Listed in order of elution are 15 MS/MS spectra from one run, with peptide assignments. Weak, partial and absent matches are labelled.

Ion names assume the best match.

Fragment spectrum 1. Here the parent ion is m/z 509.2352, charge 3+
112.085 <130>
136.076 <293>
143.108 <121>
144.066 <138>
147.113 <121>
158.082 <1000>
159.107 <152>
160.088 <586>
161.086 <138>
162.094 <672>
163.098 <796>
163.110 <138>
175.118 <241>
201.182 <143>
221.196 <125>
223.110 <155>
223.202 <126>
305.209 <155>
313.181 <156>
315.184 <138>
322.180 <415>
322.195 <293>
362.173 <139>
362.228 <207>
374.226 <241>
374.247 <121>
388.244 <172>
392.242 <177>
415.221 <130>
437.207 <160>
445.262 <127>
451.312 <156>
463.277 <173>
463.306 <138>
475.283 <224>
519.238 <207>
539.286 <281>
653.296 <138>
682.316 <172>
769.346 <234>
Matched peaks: 112.085 immonium R-NH3, 136.076 immonium Y, 175.118 y1, 392.242 b1, 475.283 b2-CH4SO, 539.286 b2, 682.316 y6, 769.346 y7
Candidate peptides:
1) [iTRAQ8plex]-SM[Oxidation]MSSYSAADR: 80%
2) [iTRAQ8plex]-SMM[Oxidation]SSYSAADR: 10%

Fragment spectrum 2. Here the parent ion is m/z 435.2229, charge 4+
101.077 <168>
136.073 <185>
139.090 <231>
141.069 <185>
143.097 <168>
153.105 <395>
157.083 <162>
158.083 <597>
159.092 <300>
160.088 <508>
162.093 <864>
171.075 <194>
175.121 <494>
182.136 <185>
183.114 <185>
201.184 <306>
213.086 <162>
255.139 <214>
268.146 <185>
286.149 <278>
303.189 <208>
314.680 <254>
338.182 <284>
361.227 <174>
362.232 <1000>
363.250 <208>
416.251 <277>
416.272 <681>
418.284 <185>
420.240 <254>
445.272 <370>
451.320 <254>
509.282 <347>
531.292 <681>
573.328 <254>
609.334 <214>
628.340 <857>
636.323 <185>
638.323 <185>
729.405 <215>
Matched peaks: 175.121 y1, 286.149 y2-NH3, 314.680 y5++, 362.232 b1, 416.272 y3, 445.272 b2-CH4SO, 509.282 b2, 531.292 y4, 609.334 a3, 628.340 y5, 729.405 y6
Candidate peptides:
1) [iTRAQ8plex]-GM[Oxidation]QVGTDTPDIQR: 90%

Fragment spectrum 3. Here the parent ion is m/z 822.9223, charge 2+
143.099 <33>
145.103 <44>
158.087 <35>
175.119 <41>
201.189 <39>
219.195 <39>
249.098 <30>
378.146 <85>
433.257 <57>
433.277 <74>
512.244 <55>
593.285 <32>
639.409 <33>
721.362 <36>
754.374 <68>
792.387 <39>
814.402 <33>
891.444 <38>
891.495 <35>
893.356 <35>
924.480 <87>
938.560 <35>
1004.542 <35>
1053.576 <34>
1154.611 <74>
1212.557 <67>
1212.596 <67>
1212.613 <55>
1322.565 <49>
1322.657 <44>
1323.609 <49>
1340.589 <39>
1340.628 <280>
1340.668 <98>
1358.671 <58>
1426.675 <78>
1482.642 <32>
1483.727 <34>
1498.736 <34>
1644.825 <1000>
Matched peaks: 175.119 y1, 433.277 b1, 512.244 y4, 721.362 b3, 754.374 y6, 792.387 b4, 814.402 prec-NH3++, 924.480 y8, 1004.542 b6, 1212.557 y10, 1644.825 prec
Candidate peptides:
1) [iTRAQ8plex]-QC[Carbamidomethyl]QAVIESSYR: 99%

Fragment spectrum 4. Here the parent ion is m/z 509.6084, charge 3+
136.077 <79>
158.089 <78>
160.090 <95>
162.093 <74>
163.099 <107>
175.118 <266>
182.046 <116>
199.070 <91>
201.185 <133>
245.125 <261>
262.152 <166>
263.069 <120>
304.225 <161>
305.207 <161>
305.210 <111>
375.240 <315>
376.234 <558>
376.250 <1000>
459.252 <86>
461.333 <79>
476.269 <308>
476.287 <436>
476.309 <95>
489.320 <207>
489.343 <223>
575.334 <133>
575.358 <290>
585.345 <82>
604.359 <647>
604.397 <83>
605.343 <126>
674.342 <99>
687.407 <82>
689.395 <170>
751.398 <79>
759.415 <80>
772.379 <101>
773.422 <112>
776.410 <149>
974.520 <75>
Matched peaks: 158.089 y1-NH3, 175.118 y1, 245.125 y2-NH3, 262.152 y2, 263.069 internal DM[Oxidation], 375.240 y3, 376.250 b1, 459.252 y4-NH3, 461.333 a2, 476.287 y4, 489.343 b2, 575.358 y5, 604.359 b3, 689.395 y6, 751.398 b4, 759.415 y7-NH3
Candidate peptides:
1) [iTRAQ8plex]-AIDM[Oxidation]SNVTLSR: 99%

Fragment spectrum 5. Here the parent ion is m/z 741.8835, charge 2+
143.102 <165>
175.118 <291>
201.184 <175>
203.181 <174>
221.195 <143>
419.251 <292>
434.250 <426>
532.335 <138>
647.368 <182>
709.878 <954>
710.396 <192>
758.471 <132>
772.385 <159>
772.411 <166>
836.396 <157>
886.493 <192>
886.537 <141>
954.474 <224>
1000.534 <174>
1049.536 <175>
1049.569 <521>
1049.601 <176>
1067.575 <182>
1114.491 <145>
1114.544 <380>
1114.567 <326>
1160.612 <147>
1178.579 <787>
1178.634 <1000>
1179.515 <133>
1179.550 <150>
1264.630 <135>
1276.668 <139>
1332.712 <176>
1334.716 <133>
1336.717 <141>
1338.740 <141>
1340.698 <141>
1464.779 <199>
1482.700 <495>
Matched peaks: 175.118 y1, 419.251 b1, 532.335 b2, 647.368 b3, 709.878 prec-CH4SO++, 836.396 y8
Candidate peptides:
1) [iTRAQ8plex]-NIDALSGM[Oxidation]EGR: 90%

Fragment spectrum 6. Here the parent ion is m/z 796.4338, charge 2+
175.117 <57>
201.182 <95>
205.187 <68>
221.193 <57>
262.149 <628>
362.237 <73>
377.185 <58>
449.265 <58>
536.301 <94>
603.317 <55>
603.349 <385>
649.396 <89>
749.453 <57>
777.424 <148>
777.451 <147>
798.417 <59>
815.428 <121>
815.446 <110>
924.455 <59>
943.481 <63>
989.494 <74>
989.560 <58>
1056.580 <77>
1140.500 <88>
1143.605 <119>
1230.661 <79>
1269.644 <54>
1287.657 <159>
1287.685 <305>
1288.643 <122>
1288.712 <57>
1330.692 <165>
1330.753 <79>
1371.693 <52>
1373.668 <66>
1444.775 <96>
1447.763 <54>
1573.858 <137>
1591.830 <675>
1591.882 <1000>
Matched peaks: 175.117 y1, 262.149 y2, 362.237 b1, 377.185 y3, 449.265 b2, 536.301 b3, 603.349 y5, 749.453 a5, 777.451 b5, 815.428 y7, 943.481 y8, 1056.580 y9, 1143.605 y10, 1330.692 b10
Candidate peptides:
1) [iTRAQ8plex]-GSSLQPDLIDSR: 99%

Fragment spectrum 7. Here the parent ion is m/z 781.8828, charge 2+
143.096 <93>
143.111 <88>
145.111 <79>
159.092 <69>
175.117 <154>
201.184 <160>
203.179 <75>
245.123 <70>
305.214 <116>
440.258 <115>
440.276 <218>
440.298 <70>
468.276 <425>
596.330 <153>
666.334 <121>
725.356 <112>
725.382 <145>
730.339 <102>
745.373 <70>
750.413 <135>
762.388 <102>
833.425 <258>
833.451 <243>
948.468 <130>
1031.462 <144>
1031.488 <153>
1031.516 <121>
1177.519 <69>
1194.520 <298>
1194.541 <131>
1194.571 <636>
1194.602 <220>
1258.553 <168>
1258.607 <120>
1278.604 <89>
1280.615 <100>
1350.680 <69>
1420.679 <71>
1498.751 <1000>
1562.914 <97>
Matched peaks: 159.092 immonium W, 175.117 y1, 245.123 y2-NH3, 305.214 whole tag, 440.276 a1, 468.276 b1, 730.339 b3, 762.388 y6, 833.425 y7, 1031.488 y9-CH4SO
Candidate peptides:
1) [iTRAQ8plex]-YM[Oxidation]DAWNTVSR: 99%

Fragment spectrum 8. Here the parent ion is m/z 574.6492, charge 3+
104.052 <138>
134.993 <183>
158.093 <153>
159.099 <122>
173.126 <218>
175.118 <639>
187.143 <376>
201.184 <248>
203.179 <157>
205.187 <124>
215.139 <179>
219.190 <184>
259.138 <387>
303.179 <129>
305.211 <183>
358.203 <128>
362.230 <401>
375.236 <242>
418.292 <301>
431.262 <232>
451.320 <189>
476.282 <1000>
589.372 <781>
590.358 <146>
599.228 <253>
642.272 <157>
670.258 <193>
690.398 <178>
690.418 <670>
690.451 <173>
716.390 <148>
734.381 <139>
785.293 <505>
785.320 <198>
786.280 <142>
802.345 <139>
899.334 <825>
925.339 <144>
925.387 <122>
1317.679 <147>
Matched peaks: 158.093 y1-NH3, 175.118 y1, 303.179 y2, 305.211 whole tag, 418.292 b1, 716.390 b4-H2O
Candidate peptides:
1) [iTRAQ8plex]-LNDSILQTTEQR: 90%

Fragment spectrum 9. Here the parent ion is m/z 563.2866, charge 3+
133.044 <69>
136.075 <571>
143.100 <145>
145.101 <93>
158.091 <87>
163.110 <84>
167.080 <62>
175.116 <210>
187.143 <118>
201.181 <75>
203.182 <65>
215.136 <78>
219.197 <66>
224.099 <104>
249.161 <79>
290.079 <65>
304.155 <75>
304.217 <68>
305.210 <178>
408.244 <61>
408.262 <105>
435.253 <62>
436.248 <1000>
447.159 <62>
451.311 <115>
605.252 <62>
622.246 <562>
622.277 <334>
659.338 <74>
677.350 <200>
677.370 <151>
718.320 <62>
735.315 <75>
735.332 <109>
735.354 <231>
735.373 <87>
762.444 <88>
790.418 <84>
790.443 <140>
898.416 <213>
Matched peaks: 133.044 immonium C(cam), 136.075 immonium Y, 158.091 y1-NH3, 175.116 y1, 290.079 internal C[Carbamidomethyl]E, 304.155 y2, 305.210 whole tag, 408.262 a1, 436.248 b1, 447.159 y3-NH3, 622.246 y5, 659.338 b4-H2O, 677.350 b4, 718.320 y6-NH3, 735.354 y6, 762.444 a5, 790.443 b5, 898.416 y7
Candidate peptides:
1) [iTRAQ8plex]-MPSGLYLGTC[Carbamidomethyl]ER: 90%

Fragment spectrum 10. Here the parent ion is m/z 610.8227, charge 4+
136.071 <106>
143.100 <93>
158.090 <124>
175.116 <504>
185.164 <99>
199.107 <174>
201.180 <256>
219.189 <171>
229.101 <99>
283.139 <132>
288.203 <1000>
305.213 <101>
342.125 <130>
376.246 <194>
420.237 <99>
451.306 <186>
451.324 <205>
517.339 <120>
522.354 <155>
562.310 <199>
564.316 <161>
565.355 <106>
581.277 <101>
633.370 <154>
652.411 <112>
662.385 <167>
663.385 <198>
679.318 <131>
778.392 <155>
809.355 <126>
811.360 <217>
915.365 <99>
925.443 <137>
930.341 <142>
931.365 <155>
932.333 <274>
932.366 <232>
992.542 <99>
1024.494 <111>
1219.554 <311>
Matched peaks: 305.213 whole tag, 420.237 b1, 451.324 y1, 522.354 y2, 679.318 b4, 778.392 b5, 1024.494 b7
Candidate peptides:
1) [iTRAQ8plex]-DGDSVM[Oxidation]VLPTIPEDEAK[iTRAQ8plex]: 90%

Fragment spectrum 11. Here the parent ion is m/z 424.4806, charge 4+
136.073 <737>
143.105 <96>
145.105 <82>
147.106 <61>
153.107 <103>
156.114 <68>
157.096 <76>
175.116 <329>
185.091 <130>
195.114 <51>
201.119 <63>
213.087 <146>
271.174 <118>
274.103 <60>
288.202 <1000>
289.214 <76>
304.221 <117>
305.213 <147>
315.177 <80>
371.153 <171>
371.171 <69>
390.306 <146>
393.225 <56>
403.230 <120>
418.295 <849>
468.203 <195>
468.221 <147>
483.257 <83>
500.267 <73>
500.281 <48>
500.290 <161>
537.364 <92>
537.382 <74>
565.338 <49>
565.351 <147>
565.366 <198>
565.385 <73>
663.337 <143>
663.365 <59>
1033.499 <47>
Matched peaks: 136.073 immonium Y, 157.096 internal PS-CO, 175.116 y1, 185.091 internal PS, 195.114 internal PP, 213.087 internal PD, 271.174 y2-NH3, 274.103 internal SAD, 288.202 y2, 305.213 whole tag, 371.153 internal PSAD, 390.306 a1, 403.230 y3, 418.295 b1, 483.257 y4-NH3, 500.281 y4, 537.364 a2, 565.366 b2, 663.337 y5, 1033.499 y9
Candidate peptides:
1) [iTRAQ8plex]-LFPPSADYPDLR: 99%

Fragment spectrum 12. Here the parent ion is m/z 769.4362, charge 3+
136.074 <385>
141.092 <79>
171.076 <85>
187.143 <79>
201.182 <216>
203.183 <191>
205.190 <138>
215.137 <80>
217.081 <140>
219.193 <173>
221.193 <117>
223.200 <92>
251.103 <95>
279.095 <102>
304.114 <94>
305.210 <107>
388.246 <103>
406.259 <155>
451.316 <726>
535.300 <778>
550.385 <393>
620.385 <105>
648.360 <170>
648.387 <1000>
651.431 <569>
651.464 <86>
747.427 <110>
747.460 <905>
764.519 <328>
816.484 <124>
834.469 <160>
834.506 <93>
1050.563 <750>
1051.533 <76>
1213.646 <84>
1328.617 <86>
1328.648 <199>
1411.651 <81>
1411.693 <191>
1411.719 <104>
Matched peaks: 136.074 immonium Y, 187.143 internal TL-CO, 215.137 internal TL, 217.081 internal TD, 251.103 internal DY-CO, 279.095 internal DY, 304.114 internal STD, 305.210 whole tag, 406.259 b1, 451.316 y1, 535.300 b2, 550.385 y2, 620.385 a3, 648.387 b3, 651.431 y3, 747.460 b4, 764.519 y4, 816.484 b5-H2O, 1050.563 b7, 1328.648 b9, 1411.693 b10-H2O
Candidate peptides:
1) [iTRAQ8plex]-TEIVSTDYDTLLTVK[iTRAQ8plex]: 99%

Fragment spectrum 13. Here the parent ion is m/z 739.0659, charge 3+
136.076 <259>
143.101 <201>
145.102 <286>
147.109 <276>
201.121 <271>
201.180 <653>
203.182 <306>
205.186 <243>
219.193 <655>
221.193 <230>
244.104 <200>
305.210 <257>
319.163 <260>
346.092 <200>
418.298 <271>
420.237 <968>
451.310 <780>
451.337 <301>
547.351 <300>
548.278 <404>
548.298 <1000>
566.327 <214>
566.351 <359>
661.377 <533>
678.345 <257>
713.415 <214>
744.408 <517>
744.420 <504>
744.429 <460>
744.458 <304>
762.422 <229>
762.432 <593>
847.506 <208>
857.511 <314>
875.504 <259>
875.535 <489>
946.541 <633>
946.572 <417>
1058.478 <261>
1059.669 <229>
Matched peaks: 451.310 y1, 566.351 y2, 713.415 y3, 744.420 b4-NH3, 857.511 b5-NH3, 1058.478 y6
Candidate peptides:
1) [iTRAQ8plex]-NQITLALVDDDFDK[iTRAQ8plex]: 90%

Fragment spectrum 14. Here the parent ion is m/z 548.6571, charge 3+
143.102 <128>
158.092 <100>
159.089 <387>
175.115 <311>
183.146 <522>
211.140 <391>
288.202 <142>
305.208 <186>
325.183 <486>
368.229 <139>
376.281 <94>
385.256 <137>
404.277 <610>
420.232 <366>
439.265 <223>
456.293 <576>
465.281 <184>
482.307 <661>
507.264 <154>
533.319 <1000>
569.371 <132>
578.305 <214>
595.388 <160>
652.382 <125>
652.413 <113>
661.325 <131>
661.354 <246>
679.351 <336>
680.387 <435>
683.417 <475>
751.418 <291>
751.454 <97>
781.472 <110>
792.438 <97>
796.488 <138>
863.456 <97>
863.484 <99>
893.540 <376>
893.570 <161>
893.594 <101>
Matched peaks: 158.092 y1-NH3, 175.115 y1, 305.208 whole tag, 325.183 internal PLN, 376.281 a1, 404.277 b1, 439.265 y4-NH3, 456.293 y4, 533.319 b2, 569.371 y5, 652.382 a3, 680.387 b3, 683.417 y6, 751.418 b4, 796.488 y7, 893.570 y8
Candidate peptides:
1) [iTRAQ8plex]-VEFAPLNIPLAR: 90%

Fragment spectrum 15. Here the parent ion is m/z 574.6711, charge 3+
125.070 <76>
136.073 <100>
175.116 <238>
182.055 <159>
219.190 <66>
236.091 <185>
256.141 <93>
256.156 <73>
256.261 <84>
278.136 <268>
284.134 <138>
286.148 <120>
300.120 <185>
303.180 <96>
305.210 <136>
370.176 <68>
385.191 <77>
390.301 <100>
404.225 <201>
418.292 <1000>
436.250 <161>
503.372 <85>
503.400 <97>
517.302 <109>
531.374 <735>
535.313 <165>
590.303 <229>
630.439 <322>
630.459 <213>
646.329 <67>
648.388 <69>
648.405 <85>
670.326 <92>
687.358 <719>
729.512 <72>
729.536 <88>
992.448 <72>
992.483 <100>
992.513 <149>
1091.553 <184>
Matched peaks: 175.116 y1, 286.148 y2-NH3, 303.180 y2, 305.210 whole tag, 436.250 b1, 517.302 y4, 535.313 b2, 648.405 b3
Candidate peptides:
1) [iTRAQ8plex]-MVIIMALETIQR: 90%

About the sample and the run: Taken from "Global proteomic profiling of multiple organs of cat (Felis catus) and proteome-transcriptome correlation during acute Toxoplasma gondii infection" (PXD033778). Sample: Felis catus. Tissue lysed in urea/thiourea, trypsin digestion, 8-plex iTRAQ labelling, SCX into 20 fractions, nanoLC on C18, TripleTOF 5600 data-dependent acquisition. Sample details: time: 7 days post-infection. Digestion protease: trypsin. Spectra from TripleTOF 5600.